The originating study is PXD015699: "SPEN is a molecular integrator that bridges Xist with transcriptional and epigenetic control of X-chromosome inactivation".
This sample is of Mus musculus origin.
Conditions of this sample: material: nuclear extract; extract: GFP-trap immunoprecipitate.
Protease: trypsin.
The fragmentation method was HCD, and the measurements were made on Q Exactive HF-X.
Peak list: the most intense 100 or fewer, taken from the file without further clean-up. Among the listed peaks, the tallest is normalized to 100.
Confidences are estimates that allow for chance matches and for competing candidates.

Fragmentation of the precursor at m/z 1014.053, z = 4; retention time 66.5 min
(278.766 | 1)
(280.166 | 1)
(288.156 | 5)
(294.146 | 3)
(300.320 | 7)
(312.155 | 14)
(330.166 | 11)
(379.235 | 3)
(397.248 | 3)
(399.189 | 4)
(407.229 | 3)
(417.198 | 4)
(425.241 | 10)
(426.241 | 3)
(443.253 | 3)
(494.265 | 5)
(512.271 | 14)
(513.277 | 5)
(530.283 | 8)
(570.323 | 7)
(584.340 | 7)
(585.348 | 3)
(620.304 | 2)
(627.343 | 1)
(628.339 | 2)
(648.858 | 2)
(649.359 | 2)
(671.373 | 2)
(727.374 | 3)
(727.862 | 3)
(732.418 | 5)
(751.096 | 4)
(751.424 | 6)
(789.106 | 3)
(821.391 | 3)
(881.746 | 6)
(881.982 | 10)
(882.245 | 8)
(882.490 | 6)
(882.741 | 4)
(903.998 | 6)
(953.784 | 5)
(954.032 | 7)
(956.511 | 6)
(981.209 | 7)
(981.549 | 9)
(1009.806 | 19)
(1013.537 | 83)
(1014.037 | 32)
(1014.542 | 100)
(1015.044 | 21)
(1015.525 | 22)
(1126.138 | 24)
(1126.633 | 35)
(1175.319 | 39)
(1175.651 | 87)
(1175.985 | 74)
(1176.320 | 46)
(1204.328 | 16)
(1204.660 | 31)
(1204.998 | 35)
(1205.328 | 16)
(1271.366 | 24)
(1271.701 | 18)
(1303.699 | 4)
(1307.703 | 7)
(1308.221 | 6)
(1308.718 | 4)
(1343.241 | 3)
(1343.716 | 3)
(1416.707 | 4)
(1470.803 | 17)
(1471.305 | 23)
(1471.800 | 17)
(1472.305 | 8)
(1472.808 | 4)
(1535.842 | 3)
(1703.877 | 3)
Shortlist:
1. ELSLSPITGSKPSAASYLGPVATKRPLQEDRFLPAEVK: 60%
2. something else: 40%
Neutral mass: 4052.183 Da
Annotated peaks: int SLS = 288.156, b3-H2O = 312.155, b3 = 330.166, b4-H2O = 425.241, b4-H2O isotope = 426.241, b4 = 443.253, b5-H2O = 512.271, b5-H2O isotope = 513.277, b5 = 530.283, int PITGSK = 584.340, int PITGSK isotope = 585.348, b6 = 627.343, y20+++ = 751.096, y20+++ isotope = 751.424, precursor-NH3++++ = 1009.806, y20++ = 1126.138, y20++ isotope = 1126.633, y33+++ = 1175.319, y33+++ isotope = 1175.651, y33+++ 2nd isotope = 1175.985, y33+++ 3rd isotope = 1176.320, y34+++ = 1204.328, y34+++ isotope = 1204.660, y34+++ 2nd isotope = 1204.998, y34+++ 3rd isotope = 1205.328, y23++ = 1307.703, y24++ = 1343.241, y27++ = 1470.803, y27++ isotope = 1471.305, y27++ 2nd isotope = 1471.800, y27++ 3rd isotope = 1472.305